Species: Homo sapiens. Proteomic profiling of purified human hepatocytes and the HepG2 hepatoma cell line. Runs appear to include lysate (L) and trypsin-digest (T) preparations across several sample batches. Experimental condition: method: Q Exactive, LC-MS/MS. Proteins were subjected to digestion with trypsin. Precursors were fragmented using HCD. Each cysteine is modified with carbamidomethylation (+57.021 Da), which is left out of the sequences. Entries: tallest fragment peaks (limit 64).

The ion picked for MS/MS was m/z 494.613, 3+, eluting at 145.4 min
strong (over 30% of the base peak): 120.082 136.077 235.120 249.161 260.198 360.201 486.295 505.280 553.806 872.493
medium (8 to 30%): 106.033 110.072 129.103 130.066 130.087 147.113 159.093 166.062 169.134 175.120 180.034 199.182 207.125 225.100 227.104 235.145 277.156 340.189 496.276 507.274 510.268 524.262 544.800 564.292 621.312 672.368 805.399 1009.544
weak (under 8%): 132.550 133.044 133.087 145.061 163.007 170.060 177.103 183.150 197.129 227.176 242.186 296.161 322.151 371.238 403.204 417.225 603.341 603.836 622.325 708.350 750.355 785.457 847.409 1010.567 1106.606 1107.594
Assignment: LYVPHSLWPQ[Deamidated]IK
ID confidence: 0.99
Competing matches: -
Mods: deamidation on Q10; Molecular formula: C73H108N16O17; Backbone bonds with an ion: 9 of 11; Protein: Delta-1-pyrroline-5-carboxylate dehydrogenase, mitochondrial (ALDH4A1, P30038); Species: Homo sapiens
Peak annotations:
110.072 → imm H
129.103 → y1-H2O
130.087 → y1-NH3
136.077 → imm Y
147.113 → y1
159.093 → imm W
169.134 → int(VP-CO)
197.129 → int(VP)
207.125 → int(PH-CO)
225.100 → int(HS)
227.104 → int(PQ[Deamidated])
235.120 → int(PH)
242.186 → y2-H2O
249.161 → a2
260.198 → y2
277.156 → b2
322.151 → int(PHS)
340.189 → int(PQ[Deamidated]I)
486.295 → y4
496.276 → y8-H2O 2+
505.280 → y8 2+
524.262 → int(HSLW)
544.800 → y9-H2O 2+
553.806 → y9 2+
603.341 → y10 2+
672.368 → y5
785.457 → y6
872.493 → y7
1009.544 → y8
1106.606 → y9